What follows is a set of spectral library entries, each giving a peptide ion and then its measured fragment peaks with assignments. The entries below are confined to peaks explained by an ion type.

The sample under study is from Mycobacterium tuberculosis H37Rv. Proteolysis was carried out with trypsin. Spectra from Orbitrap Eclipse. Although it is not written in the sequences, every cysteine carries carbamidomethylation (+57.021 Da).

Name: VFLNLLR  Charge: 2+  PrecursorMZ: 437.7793
• pic 120.081 intensité 54 <immonium F>
• pic 158.092 intensité 3 <y1-NH3>
• pic 175.119 intensité 20 <y1>
• pic 200.139 intensité 2 <int LN-CO>
• pic 219.149 intensité 48 <a2>
• pic 228.135 intensité 9 <int LN>
• pic 233.165 intensité 6 <int FL-CO>
• pic 247.144 intensité 12 <b2>
• pic 261.159 intensité 2 <int FL>
• pic 271.177 intensité 7 <y2-NH3>
• pic 288.203 intensité 6 <y2>
• pic 341.219 intensité 8 <int LNL>
• pic 375.205 intensité 3 <int FLN>
• pic 384.260 intensité 3 <y3-NH3>
• pic 401.286 intensité 8 <y3>
• pic 498.304 intensité 6 <y4-NH3>
• pic 515.330 intensité 41 <y4>
• pic 611.389 intensité 5 <y5-NH3>
• pic 628.414 intensité 100 <y5>
• pic 775.482 intensité 42 <y6>
Match probability: 99%